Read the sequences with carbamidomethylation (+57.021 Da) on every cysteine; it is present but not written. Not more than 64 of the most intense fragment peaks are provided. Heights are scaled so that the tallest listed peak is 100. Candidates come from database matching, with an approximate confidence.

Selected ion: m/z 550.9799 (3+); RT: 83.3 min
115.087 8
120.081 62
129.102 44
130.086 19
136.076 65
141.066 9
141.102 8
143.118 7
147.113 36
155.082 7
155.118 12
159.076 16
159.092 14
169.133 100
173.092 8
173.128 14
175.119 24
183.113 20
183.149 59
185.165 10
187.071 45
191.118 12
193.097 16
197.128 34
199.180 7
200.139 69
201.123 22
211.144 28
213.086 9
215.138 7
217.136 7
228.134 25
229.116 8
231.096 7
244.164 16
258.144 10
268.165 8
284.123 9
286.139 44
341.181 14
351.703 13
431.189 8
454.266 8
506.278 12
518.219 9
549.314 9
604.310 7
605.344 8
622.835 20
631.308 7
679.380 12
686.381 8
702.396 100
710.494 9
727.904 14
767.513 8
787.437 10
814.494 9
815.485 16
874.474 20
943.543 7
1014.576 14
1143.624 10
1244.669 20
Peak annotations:
mz,ion
147.113,y1
814.494,y7
943.543,y8
1014.576,y9
1143.624,y10
1244.669,y11
622.835,y11^2+
679.380,y12^2+
727.904,y13^2+
197.128,b2
129.102,y1-18
130.086,y1-17
169.133,a2
268.165,internal-PLG
Peptide: PVPLTEAEMRPLGIK - 0.99
Mods: none | Calculated mass: 1649.9175 Da | Precursor error: +0.2 ppm | Explained intensity: 27% | Bonds covered: 8 of 14 | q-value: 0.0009 | Precursor neutral mass: 1649.918 Da

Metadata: Protein digestion was performed with trypsin. Acquisition was done on Q Exactive HF.